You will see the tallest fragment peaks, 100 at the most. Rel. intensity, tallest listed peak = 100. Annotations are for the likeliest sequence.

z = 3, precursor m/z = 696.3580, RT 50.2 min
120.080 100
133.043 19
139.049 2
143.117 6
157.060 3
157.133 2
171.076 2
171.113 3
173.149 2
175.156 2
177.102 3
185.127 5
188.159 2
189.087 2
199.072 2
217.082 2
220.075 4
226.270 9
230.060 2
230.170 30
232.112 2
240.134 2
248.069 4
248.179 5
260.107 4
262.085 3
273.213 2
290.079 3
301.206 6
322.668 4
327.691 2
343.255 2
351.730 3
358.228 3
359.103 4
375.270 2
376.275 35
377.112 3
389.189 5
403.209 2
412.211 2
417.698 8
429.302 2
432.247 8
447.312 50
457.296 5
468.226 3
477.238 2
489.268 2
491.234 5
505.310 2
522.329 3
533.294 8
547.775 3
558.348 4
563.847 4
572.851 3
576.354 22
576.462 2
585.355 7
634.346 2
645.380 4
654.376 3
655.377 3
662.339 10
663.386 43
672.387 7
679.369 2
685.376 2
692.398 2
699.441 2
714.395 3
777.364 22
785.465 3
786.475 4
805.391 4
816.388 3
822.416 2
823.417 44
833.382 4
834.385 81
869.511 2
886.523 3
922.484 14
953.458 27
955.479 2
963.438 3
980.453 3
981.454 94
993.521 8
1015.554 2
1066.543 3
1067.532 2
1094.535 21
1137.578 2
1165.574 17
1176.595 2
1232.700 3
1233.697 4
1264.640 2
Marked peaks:
y1	376.28
y2	447.31
y3	576.35
y4	663.39
y5	823.42
y5^2+	412.21
y6	922.48
y7	993.52
b1	301.21
b2	432.25
b3	533.29
b4	662.34
b5	777.36
b6	834.39
b7	981.45
b8	1094.54
b9	1165.57
b10	1264.64
y2-H2O	429.30
y3-H2O	558.35
y4-H2O	645.38
y5-H2O^2+	403.21
b7-H2O	963.44
a1	273.21
a4	634.35
a7	953.46
a8	1066.54
a9	1137.58
int. AV-CO	143.12
int. LA-CO	157.13
int. AV	171.11
int. LA	185.13
int. SE-CO	189.09
int. SE-H2O	199.07
int. SE	217.08
int. C(cam)S-CO	220.08
int. C(cam)S-H2O	230.06
int. VC(cam)-CO	232.11
int. C(cam)S	248.07
int. VC(cam)	260.11
int. C(cam)SE-H2O	359.10
int. C(cam)SE	377.11
imm(F)	120.08
imm(C(cam))	133.04
whole tag	230.17
Top hit: (tmt)-AMTEDGFLAVC(cam)SEAK(tmt)
Estimated confidence: firm
Modified residues: a TMT 6/10/11-plex tag on the N-terminus, carbamidomethylation on C11 and a TMT 6/10/11-plex tag on K15
Elemental formula: C84[13C]8H149N19[15N]2O29S2
Calculated monoisotopic mass: 2086.0481 Da
Precursor error: +2.0 ppm
Backbone bonds with an ion: 14 of 14
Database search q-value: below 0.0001
Source protein: Asparagine synthetase [glutamine-hydrolyzing] (ASNS, P08243)
Taxon: Homo sapiens
Residues whose order the peaks leave open: none

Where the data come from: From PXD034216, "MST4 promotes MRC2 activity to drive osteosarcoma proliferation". The sample was prepared from Homo sapiens. Experimental condition: strain: SaOS-2; material: osteosarcoma cells; tmt mix: MST4 overexpression and empty vector control, three replicates each. Digestion was done with trypsin. MS/MS on Orbitrap Fusion, fragmentation by HCD.